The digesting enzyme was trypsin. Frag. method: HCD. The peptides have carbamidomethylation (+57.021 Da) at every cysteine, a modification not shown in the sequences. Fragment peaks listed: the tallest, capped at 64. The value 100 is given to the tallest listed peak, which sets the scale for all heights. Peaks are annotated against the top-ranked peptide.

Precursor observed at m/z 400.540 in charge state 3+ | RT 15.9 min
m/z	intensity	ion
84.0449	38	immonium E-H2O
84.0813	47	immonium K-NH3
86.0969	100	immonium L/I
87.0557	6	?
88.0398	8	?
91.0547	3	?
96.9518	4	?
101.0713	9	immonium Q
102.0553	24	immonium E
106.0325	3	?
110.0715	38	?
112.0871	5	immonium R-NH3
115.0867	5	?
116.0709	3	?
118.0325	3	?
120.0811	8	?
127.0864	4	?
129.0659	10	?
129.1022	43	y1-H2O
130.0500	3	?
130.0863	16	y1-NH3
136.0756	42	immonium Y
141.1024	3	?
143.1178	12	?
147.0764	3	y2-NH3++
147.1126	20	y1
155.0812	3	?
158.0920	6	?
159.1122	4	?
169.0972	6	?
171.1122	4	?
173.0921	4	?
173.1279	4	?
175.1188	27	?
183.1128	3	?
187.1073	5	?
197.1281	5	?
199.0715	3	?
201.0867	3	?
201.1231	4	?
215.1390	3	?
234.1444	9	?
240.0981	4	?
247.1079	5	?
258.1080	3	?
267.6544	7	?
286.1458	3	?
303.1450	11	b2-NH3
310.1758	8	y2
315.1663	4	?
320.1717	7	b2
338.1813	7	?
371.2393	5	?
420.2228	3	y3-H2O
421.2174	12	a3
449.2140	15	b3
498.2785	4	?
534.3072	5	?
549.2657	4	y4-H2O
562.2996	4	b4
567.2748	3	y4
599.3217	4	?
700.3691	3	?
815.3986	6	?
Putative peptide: YREIAEQYK
Estimated confidence: near certain, 99%
Modifications: none
Molecular formula: C54H82N14O17
Theoretical neutral mass: 1198.5982 Da
Intensity explained: 61%
Order taken from the database: Y1-R2, E6-Q7